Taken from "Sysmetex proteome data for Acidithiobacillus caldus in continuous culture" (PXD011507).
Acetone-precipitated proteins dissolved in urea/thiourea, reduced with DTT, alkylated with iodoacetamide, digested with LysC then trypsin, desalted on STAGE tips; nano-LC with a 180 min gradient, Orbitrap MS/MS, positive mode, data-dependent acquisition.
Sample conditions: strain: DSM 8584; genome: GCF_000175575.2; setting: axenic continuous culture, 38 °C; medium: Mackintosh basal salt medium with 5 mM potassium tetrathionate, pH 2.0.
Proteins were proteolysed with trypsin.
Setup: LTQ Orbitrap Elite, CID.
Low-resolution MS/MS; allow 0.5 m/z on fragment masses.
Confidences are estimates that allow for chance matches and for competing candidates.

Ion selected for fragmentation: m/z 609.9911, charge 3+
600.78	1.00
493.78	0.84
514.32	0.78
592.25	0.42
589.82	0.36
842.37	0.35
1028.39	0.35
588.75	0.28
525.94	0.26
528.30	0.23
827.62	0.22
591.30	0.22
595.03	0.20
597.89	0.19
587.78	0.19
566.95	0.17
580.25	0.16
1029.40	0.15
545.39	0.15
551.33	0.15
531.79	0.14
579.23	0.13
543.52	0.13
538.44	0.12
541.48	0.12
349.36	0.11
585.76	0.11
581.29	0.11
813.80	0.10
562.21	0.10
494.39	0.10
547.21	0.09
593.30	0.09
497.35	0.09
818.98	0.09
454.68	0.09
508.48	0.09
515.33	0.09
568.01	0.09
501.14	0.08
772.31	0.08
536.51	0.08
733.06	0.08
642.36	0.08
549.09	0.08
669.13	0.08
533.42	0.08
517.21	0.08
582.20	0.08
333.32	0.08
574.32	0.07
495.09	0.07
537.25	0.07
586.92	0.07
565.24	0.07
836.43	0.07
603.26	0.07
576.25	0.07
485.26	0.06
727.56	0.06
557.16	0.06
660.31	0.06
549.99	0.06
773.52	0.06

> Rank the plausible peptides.
REAQLEDGRIIGWER, confident

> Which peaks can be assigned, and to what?
485.26 [b4+]; 493.78 [y8++]; 528.30 [b9++]; 547.21 [y4+]; 551.33 [y9++]; 580.25 [b5-H2O+]; 642.36 [y5-H2O+]; 660.31 [y5+]; 772.31 [y13++]; 827.62 [b14++ or y14-H2O++]; 836.43 [y14++]; 842.37 [b7+]

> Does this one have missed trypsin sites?
missed=2; after R1 and R9.

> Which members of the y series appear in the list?
y4, y5, y8, y9, y13 and y14.

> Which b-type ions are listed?
b4, b7 and b9.